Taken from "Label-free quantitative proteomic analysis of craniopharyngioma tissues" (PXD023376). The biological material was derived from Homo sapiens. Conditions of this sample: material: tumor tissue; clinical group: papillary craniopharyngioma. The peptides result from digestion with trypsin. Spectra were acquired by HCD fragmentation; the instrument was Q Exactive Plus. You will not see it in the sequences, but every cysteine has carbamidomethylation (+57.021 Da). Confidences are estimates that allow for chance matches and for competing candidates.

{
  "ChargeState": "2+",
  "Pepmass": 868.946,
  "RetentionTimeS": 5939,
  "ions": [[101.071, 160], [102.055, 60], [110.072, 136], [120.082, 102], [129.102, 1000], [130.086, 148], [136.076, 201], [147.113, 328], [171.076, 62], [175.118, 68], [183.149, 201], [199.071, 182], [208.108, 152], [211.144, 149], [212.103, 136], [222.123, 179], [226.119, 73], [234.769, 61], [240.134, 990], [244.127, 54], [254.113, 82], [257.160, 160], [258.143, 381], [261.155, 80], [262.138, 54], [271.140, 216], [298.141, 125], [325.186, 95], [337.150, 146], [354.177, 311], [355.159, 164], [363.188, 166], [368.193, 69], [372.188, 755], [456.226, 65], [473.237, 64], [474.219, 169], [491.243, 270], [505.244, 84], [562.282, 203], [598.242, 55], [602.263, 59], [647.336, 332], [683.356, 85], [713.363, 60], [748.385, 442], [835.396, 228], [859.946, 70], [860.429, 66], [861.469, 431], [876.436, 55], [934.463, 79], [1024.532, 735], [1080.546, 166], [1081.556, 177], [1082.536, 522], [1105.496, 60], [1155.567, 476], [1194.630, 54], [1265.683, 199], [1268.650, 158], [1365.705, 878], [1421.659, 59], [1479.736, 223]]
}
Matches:
* EKNPLMYLTGVQTDK [99%]
Modifications: none
Molecular formula: C76H125N19O25S
Calculated mass: 1735.8815 Da
Share of listed intensity explained: 73%
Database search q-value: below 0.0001
Source protein: Integrin alpha-2 (ITGA2, P17301)
Taxon: Homo sapiens
Measured neutral mass: 1735.877 Da
Order taken from the database: E1-K2, G10-V11
Interpreted peaks: 101.071 imm Q, 102.055 a1, 129.102 y1-H2O, 130.086 y1-NH3, 136.076 imm Y, 147.113 y1, 183.149 int. PL-CO, 211.144 int. PL, 212.103 int. NP, 240.134 b2-H2O, 244.127 y2-H2O, 258.143 b2, 262.138 y2, 325.186 int. NPL, 354.177 b3-H2O, 355.159 b3-NH3, 363.188 y3, 372.188 b3, 456.226 int. NPLM, 473.237 y4-H2O, 474.219 y4-NH3, 491.243 y4, 505.244 int. PLMY, 647.336 y6, 683.356 y12²⁺, 713.363 b6, 748.385 y7, 859.946 prec-H2O²⁺, 860.429 prec-NH3²⁺, 861.469 y8, 876.436 b7, 1024.532 y9, 1155.567 y10, 1268.650 y11, 1365.705 y12, 1479.736 y13